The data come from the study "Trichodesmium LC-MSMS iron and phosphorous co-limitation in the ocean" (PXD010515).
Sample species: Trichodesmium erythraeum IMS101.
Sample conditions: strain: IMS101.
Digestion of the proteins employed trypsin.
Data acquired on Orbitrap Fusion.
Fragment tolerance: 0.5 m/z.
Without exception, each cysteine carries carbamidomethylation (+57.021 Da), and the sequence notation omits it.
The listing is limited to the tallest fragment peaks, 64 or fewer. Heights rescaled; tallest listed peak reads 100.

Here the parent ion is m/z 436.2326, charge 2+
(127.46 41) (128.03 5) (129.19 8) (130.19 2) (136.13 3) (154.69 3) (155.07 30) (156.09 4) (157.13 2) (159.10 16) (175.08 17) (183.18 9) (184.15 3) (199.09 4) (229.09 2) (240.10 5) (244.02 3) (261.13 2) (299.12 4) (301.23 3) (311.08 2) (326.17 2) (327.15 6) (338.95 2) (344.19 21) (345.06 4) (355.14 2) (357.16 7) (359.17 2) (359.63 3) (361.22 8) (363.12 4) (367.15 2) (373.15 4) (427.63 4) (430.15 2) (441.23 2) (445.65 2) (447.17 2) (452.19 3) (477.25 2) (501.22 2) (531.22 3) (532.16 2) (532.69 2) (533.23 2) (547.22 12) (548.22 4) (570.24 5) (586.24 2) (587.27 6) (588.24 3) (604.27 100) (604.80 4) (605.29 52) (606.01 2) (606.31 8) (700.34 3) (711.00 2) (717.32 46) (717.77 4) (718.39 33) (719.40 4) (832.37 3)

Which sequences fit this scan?
GPIGWWR, probability 99%

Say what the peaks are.
- b2, 155.07
- immonium W, 159.10
- y1, 175.08
- a3, 240.10
- y2-NH3, 344.19
- y2, 361.22
- y3, 547.22
- y3 13C, 548.22
- y4-NH3, 587.27
- y4-NH3 13C, 588.24
- y4, 604.27
- y5-NH3, 700.34
- y5, 717.32

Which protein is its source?
Substrate-binding region of ABC-type glycine betaine transport system (Tery_4110, Q10XA6), residues 308 to 314.

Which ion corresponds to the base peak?
m/z 604.27 represents y4, namely the last 4 residues (GWWR), charge 1+.

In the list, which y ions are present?
y1, y2, y3, y4 and y5.

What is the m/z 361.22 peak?
The identity of the m/z 361.22 peak is y2: the last 2 residues (WR), charge 1+.